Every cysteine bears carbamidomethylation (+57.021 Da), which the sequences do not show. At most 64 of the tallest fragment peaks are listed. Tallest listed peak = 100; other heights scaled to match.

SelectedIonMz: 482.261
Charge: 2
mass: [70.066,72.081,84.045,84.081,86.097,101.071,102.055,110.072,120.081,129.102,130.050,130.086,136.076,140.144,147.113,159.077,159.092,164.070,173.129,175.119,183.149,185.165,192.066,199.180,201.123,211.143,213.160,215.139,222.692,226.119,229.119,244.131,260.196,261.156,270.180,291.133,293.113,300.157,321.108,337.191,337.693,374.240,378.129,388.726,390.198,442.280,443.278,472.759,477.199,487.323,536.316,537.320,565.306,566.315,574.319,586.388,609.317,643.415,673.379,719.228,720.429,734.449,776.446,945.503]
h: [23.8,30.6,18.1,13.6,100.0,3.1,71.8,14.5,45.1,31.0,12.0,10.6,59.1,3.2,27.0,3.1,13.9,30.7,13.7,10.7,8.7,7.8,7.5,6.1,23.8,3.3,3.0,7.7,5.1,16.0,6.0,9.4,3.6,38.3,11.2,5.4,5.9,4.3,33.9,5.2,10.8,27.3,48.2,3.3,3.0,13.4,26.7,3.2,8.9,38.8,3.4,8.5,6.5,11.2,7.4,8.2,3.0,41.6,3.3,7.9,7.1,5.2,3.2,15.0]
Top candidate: (+27.99)-YEGVILNK
Certainty: 0.90
Modified residues: formylation on the N-terminus
Elemental formula: C44H70N10O14
Intensity explained: 64%
Bonds covered: 7 of 7
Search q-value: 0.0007
Measured neutral mass: 962.507 Da
Order not fixed by the main ion series: none
Matched peaks:
- 86.097: imm L/I
- 102.055: imm E
- 136.076: imm Y
- 378.129: b3
- 643.415: y6
- 487.323: y4
- 261.156: y2
- 321.108: b2
- 129.102: y1-H2O
- 164.070: a1
- 72.081: imm V
- 374.240: y3
- 147.113: y1
- 84.045: imm E-H2O
- 84.081: imm K-NH3
- 270.180: internal GVI
- 130.086: y1-NH3
- 244.131: y2-NH3
- 477.199: b4
- 586.388: y5
- 185.165: internal VI-CO
- 192.066: b1
- 293.113: a2
- 213.160: internal VI

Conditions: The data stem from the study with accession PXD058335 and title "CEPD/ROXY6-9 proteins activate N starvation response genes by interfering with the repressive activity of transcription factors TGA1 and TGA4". Species: Arabidopsis thaliana. Sample conditions: strain: Col-0; material: root; treatment: biotin 150 µM, 1 h; extract: streptavidin pull-down of biotinylated proteins. Enzymatic digestion was performed using trypsin. Data were collected on Q Exactive HF. Fragment peaks have been charge-reduced to 1+ wherever their charge could be determined.